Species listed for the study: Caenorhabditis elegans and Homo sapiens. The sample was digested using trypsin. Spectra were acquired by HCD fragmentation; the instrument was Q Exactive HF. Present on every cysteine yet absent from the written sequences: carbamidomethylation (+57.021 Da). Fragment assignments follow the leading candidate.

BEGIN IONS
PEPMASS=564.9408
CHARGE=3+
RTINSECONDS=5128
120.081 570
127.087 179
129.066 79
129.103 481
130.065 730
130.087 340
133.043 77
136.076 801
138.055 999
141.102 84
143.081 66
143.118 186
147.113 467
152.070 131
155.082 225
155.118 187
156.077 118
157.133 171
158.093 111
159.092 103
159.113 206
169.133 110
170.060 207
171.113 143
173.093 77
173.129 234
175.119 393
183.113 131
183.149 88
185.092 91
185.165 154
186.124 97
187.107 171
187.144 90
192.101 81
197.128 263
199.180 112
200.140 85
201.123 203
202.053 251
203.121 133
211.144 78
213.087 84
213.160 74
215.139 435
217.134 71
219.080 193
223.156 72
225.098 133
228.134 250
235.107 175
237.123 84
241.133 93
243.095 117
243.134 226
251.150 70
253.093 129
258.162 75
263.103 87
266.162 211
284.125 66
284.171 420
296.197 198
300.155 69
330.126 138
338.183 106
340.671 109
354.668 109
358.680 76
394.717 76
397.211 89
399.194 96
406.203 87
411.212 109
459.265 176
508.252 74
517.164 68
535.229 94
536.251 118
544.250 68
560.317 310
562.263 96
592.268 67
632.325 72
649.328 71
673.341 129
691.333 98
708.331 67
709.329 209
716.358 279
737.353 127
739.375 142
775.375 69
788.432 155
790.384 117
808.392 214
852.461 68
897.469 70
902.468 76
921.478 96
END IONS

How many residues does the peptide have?
A total of 14 residues.

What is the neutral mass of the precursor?
By the relation M = (m/z − 1.00728) × 3, M is 1691.801 Da.

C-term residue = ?
Lysine, K.

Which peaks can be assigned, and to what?
147.11 y1 +K
284.17 y2 +H
399.19 y3 +D
562.26 y4 +Y
709.33 y5 +F
808.39 y6 +V
921.48 y7 +L
673.34 y11++
219.08 b2 +AM[+15.9949]
129.10 y1-H2O
130.09 y1-NH3
266.16 y2-H2O
544.25 y4-H2O
790.38 y6-H2O
155.08 b2-CH4SO
284.13 b3-CH4SO
708.33 b7-CH4SO
338.18 internal LSH
120.08 immonium F
136.08 immonium Y

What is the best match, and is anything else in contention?
AM[+15.9949]ESLSHLVFYDHK (99%)

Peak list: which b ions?
b2.

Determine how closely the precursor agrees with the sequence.
Against the calculated m/z of 564.9399, the error is +1.7 ppm.

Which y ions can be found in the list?
y1, y2, y3, y4, y5, y6, y7 and y11.

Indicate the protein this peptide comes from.
Beta-hexosaminidase A (hex-1, Q22492, Caenorhabditis elegans), residues 140 to 153.